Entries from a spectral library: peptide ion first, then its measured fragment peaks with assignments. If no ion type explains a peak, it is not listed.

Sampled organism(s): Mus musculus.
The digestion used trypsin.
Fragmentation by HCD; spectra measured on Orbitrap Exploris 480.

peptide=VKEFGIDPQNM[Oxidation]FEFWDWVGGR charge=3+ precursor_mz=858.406
120.081, 41 imm F
159.091, 21 imm W
226.118, 17 internal PQ
228.171, 20 b2
289.162, 46 y3
357.212, 15 b3
388.232, 32 y4
433.209, 19 internal FGID
574.309, 62 y5
674.385, 32 b6
689.340, 83 y6
776.357, 15 b13^2+
789.410, 50 b7
875.414, 100 y7
892.903, 38 y14^2+
1022.488, 91 y8
1151.537, 38 y9
1298.596, 34 y10
Estimated probability: 0.99

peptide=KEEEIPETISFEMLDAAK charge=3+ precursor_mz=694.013
120.081, 100 imm F
129.102, 35 y1-H2O
147.113, 17 y1
187.144, 11 internal TI-CO
201.123, 37 y2-NH3
207.113, 13 internal SF-CO
215.140, 7 internal TI
218.151, 9 y2
227.103, 21 internal PE
229.119, 10 internal LD
235.107, 11 internal SF
240.136, 7 b2-H2O
277.117, 7 internal FE
289.189, 13 y3
310.140, 16 internal PET-H2O
328.151, 10 internal PET
348.192, 17 internal ISF
404.214, 16 y4
517.298, 11 y5
611.302, 9 b5-H2O
629.314, 68 b5
648.344, 27 y6
759.368, 11 y7-H2O
777.384, 37 y7
855.407, 30 b7
903.432, 12 y16-NH3^2+
924.447, 36 y8
938.440, 27 b8-H2O
956.454, 34 b8
1011.479, 65 y9
1069.557, 9 b9
1138.561, 9 b10-H2O
Estimated probability: 0.99